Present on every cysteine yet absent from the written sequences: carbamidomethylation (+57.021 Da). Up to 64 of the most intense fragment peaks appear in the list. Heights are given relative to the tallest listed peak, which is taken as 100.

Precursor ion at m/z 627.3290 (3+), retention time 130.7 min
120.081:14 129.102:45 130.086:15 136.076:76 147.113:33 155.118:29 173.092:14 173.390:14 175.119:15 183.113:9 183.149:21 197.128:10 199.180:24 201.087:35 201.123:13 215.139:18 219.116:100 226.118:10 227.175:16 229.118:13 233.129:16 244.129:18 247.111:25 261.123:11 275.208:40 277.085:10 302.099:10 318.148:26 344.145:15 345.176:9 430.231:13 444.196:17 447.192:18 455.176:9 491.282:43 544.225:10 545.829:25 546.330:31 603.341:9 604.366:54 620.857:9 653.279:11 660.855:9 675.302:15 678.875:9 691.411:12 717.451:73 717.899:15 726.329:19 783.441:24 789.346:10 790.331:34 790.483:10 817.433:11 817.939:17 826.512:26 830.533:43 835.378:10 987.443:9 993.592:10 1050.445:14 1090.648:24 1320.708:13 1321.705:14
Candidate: M(ox)VAELDDPYILITDKK - 0.90
Mods: oxidation on M1
Molecular formula: C84H138N18O28S
Calculated monoisotopic mass: 1878.9649 Da
Matched intensity: 77%
Ions assigned: 129.10 y1-H2O+, 130.09 y1-NH3+, 136.08 imm Y, 147.11 y1+, 173.09 int AE-CO, 183.11 b2-CH4SO+, 197.13 int IT-H2O, 199.18 int IL-CO, 201.09 int AE, 201.12 int LD-CO, 215.14 int IT, 219.12 a2+, 227.18 int IL, 229.12 int LD, 233.13 int PY-CO, 244.13 int DK, 247.11 b2+, 261.12 int PY, 275.21 y2+, 318.15 b3+, 344.15 int LDD, 345.18 int TDK, 447.19 b4+, 491.28 y4+, 545.83 y9++, 546.33 y9++ M+1, 603.34 y10++, 604.37 y5+, 660.86 y11++, 675.30 b6+, 717.45 y6+, 726.33 b7-CH4SO+, 790.33 b7+, 817.43 y14++, 817.94 y14++ M+1, 830.53 y7+, 993.59 y8+, 1050.45 b9+, 1090.65 y9+, 1320.71 y11+, 1321.71 y11+ M+1

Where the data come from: Sample details: organism: human gut microbiota; material: fecal microbes (stool). The proteins underwent trypsin digestion. MS/MS on Orbitrap Fusion, fragmentation by HCD.